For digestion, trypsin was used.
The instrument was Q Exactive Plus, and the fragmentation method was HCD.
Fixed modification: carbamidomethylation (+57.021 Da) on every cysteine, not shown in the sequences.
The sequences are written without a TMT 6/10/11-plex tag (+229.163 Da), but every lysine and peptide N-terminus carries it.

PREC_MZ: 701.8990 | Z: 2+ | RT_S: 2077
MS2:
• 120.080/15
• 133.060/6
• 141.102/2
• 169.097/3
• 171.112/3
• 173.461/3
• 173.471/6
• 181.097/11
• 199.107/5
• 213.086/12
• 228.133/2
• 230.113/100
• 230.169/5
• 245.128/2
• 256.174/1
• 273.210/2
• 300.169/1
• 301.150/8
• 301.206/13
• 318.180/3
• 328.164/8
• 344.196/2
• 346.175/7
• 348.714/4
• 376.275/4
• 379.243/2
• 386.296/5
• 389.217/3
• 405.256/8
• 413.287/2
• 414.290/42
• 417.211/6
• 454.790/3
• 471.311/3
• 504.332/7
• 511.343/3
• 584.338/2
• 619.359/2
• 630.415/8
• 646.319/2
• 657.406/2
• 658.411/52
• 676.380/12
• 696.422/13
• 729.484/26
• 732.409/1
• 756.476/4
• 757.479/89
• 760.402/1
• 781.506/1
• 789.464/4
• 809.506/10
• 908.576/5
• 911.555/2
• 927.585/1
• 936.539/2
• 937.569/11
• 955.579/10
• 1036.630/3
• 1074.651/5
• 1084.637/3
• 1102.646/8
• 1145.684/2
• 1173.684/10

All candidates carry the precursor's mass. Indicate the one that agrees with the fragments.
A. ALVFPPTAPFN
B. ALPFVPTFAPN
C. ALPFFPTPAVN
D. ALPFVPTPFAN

Candidate B. b and y ions with a match: 6 for A, 12 for B, 5 for C and 8 for D.

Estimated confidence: very high
Labelled peaks: 120.080 imm(F); 133.060 y1+; 141.102 internal AP-CO; 169.097 internal AP; 171.112 internal PT-CO; 181.097 internal PT-H2O; 199.107 internal PT; 213.086 y2-NH3+; 230.113 y2+; 230.169 whole tag; 245.128 internal PF; 273.210 a1+; 301.150 y3+; 301.206 b1+; 328.164 internal PTF-H2O; 344.196 internal PFV; 346.175 internal PTF; 386.296 a2+; 414.290 b2+; 417.211 internal PTFA; 511.343 b3+; 630.415 a4+; 646.319 y6+; 658.411 b4+; 729.484 a5+; 757.479 b5+; 927.585 a7+; 937.569 b7-H2O+; 955.579 b7+; 1074.651 a8+; 1084.637 b8-H2O+; 1102.646 b8+; 1145.684 a9+; 1173.684 b9+